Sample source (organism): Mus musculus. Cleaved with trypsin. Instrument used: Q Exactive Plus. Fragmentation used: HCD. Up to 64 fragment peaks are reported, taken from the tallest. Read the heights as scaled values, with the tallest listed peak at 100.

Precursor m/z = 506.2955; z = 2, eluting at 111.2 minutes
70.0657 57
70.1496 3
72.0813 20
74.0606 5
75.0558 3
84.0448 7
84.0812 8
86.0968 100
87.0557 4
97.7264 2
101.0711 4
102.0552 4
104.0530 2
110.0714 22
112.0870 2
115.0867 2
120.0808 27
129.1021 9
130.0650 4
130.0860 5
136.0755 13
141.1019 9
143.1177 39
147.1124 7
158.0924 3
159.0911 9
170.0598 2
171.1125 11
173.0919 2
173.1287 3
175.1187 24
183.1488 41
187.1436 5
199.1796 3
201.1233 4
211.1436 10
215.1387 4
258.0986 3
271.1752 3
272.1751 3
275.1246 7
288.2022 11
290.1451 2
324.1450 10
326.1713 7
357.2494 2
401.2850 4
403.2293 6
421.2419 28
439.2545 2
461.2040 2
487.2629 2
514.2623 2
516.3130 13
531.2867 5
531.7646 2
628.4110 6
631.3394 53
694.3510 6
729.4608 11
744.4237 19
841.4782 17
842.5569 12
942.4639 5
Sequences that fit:
1) GIPLDLLDR (prob. 70%)
2) GIPIDLLDR (prob. 30%)
I/L variants: identical fragment masses.
Neutral mass: 1010.576 Da
Assignments (first sequence):
y1	175.1187
y2	290.1451
y3	403.2293
y4	516.3130
y5	631.3394
y6	744.4237
y7	841.4782
y7(2+)	421.2419
b2	171.1125
y1-NH3	158.0924
a2	143.1177
internal-IP-CO	183.1488
internal-IP	211.1436
internal-PLD	326.1713
internal-IPLD	439.2545
immonium P	70.0657
immonium L/I	86.0968
immonium R-NH3	112.0870